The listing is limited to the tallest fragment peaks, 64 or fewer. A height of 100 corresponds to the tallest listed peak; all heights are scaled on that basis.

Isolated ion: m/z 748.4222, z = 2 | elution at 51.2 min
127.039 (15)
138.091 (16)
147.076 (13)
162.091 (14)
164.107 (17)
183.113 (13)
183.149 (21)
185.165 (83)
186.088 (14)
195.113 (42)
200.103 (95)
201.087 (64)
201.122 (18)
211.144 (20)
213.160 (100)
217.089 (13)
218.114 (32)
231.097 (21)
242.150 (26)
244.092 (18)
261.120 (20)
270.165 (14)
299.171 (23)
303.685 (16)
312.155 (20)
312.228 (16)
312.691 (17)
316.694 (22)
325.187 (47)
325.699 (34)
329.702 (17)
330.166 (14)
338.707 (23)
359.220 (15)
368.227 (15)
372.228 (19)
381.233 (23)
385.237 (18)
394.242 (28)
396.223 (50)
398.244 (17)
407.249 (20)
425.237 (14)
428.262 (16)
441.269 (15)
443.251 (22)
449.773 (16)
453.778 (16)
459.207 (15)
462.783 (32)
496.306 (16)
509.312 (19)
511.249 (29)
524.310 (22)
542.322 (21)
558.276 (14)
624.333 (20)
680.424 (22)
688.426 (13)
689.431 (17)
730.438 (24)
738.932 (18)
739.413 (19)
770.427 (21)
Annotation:
- 218.114: y2
- 213.160: b2
- 312.228: b3
- 542.322: b5
- 770.427: b7
- 200.103: y2-H2O
- 201.087: y2-NH3
- 524.310: b5-H2O
- 185.165: a2
- 739.413: precursor-H2O^2+
- 299.171: int. INA
- 312.155: int. VTE-H2O
- 325.187: int. PIN
- 330.166: int. VTE
- 396.223: int. PINA
- 443.251: int. IVTE
- 459.207: int. TEID
- 509.312: int. PINAL
Suggested sequence: VIVTEIDPINALQA (0.55); else VLVTEIDPINALQA (0.20); else anything else (0.25)
These differ only by I and L, which have the same mass.
Precursor neutral mass: 1494.830 Da

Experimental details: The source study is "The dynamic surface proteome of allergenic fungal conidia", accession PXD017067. Conditions of this sample: organism: Alternaria alternata; material: resting conidia. Enzymatic digestion was performed using trypsin. The measurements were made on Q Exactive.